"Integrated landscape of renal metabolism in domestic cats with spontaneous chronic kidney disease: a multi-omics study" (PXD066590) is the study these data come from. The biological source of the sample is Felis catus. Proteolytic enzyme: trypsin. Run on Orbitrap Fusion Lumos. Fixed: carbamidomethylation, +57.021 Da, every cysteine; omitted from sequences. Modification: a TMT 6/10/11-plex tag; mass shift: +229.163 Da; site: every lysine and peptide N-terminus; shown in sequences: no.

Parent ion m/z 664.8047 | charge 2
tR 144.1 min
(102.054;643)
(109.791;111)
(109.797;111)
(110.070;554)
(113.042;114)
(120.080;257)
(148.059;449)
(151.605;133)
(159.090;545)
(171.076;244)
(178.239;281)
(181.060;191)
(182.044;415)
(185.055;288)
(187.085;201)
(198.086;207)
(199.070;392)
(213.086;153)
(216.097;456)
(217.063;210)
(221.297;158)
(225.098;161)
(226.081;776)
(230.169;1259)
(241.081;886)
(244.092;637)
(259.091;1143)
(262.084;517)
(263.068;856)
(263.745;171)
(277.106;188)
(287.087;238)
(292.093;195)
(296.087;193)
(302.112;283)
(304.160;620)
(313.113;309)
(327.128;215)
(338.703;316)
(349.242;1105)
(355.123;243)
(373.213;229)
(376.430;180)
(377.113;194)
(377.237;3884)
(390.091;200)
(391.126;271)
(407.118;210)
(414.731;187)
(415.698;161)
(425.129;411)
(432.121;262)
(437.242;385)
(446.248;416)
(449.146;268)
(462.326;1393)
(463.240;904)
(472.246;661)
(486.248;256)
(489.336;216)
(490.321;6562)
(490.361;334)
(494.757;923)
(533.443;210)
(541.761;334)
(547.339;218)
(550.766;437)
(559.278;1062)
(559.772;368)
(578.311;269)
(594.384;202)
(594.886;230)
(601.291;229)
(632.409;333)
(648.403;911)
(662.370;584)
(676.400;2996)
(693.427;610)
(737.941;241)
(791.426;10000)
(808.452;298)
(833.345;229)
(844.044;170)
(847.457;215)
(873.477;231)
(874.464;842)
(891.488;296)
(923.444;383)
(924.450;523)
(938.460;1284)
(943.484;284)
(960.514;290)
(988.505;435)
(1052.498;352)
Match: FIWDM(ox)NEE
P(correct): 99%
Modified residues: oxidation on M5
Formula: C57[13C]4H86N11[15N]O19S
Precursor error: -0.7 ppm
Matched intensity: 64%
Bonds covered: 7 of 7
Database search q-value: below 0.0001
From protein: Sulfotransferase (LOC101091113, A0ABI7XJ22)
Taxon: Felis catus
Observed mass: 1327.595 Da
Order taken from the database: none
Fragment assignments: 102.05: imm. E, 120.08: imm. F, 148.06: y1+, 159.09: imm. W, 216.10: NE-CO internal, 226.08: NE-H2O internal, 230.17: whole tag, 244.09: NE internal, 259.09: y2-H2O+, 262.08: M(ox)N internal, 263.07: DM(ox) internal, 302.11: WD internal, 349.24: a1+, 377.11: DM(ox)N internal, 377.24: b1+, 391.13: M(ox)NE internal, 449.15: WDM(ox) internal, 462.33: a2+, 490.32: b2+, 648.40: a3+, 676.40: b3+, 791.43: b4+, 874.46: b5-CH4SO+, 938.46: b5+, 988.51: b6-CH4SO+, 1052.50: b6+